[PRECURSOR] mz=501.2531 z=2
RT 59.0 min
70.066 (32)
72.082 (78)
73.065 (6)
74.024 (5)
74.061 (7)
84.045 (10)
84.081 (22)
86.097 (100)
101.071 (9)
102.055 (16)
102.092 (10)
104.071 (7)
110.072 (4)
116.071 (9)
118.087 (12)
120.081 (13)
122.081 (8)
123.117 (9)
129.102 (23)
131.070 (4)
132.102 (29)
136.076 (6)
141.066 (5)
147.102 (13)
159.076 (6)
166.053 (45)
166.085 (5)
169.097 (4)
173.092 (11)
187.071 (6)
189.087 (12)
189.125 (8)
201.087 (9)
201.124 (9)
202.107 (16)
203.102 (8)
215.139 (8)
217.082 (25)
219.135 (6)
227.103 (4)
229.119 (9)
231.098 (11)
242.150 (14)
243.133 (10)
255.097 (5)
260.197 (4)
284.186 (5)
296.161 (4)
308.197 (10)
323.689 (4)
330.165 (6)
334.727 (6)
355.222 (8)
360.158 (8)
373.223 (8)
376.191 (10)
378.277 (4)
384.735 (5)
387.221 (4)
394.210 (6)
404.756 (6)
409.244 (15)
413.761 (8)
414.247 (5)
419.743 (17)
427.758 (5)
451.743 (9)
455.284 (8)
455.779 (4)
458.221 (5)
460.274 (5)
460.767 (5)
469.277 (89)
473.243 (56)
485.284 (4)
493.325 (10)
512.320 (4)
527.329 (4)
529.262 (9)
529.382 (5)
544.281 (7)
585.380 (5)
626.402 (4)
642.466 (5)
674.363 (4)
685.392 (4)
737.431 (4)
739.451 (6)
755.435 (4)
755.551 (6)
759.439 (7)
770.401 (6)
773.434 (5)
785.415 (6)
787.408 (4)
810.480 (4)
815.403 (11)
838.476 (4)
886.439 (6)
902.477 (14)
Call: SELQAPPLM[Oxidation], 99%
Chemical formula: C43H72N10O15S
Precursor error: +1.7 ppm
Explained intensity: 34%
Cleavages seen: 6 of 8
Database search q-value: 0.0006
Ions assigned: 70.07 [immonium P], 84.05 [immonium E-H2O], 86.10 [immonium L/I], 101.07 [immonium Q], 102.06 [immonium E], 166.05 [y1], 189.09 [a2], 215.14 [y2-CH4SO], 217.08 [b2], 308.20 [int(PPL)], 330.17 [b3], 376.19 [y3], 394.21 [int(QAPP)], 409.24 [y4-CH4SO], 458.22 [b4], 473.24 [y4], 529.26 [b5], 544.28 [y5], 785.42 [y7]

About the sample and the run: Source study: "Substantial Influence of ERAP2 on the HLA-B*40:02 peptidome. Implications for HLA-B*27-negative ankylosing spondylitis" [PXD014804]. This one is from Homo sapiens. Experimental condition: strain: HMy2.C1R transfected with HLA-B*40:02; material: B lymphoblastoid cells; extract: HLA class I-bound peptides (W6/32 immunoaffinity, acid elution). The spectra come from peptides that were not subjected to protease digestion. Instrument: Q Exactive, HCD.